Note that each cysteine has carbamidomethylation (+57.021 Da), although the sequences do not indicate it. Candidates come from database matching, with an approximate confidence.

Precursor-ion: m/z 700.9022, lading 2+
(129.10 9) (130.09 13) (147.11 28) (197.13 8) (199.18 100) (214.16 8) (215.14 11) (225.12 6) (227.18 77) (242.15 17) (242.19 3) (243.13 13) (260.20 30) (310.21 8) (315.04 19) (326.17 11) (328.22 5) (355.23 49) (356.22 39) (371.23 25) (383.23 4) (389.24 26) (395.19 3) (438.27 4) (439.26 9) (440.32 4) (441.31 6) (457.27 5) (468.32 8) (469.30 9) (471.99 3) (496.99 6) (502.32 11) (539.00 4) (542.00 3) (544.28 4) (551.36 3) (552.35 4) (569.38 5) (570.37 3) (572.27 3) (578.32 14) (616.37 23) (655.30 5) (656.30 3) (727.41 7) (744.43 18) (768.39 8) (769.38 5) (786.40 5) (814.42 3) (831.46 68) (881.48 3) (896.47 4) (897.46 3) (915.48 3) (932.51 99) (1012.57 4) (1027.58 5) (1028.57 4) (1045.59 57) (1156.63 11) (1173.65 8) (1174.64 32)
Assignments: 199.18: a2, 932.51: y8, 227.18: b2, 831.46: y7, 1045.59: y9, 356.22: b3, 1174.64: y10, 260.20: y2, 147.11: y1, 389.24: y3, 371.23: y3-H2O, 616.37: y5, 744.43: y6, 243.13: int(LQ(+0.98)), 130.09: y1-NH3, 215.14: int(LT), 502.32: y4, 1156.63: y10-H2O, 129.10: y1-H2O, 469.30: b4, 197.13: int(LT-H2O), 727.41: y6-NH3, 441.31: a4, 1027.58: y9-H2O, 457.27: int(LQ(+0.98)LT), 328.22: a3, 1028.57: y9-NH3, 1012.57: b9, 814.42: y7-NH3, 915.48: y8-NH3, 242.19: y2-H2O, 881.48: b8-H2O
Best match: LLQ(+0.98)LTSQNIEIK
Confidence: probable
Mods: deamidation on Q3; Bond coverage: 10 of 11; Protein: Inactive phospholipase D5 (PLD5, Q8N7P1); Position in protein: 173-184; Neutral mass: 1399.790 Da; Residues whose order the peaks leave open: none

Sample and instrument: Organism of origin: Homo sapiens. The digestion used trypsin. MS/MS fragmentation: HCD.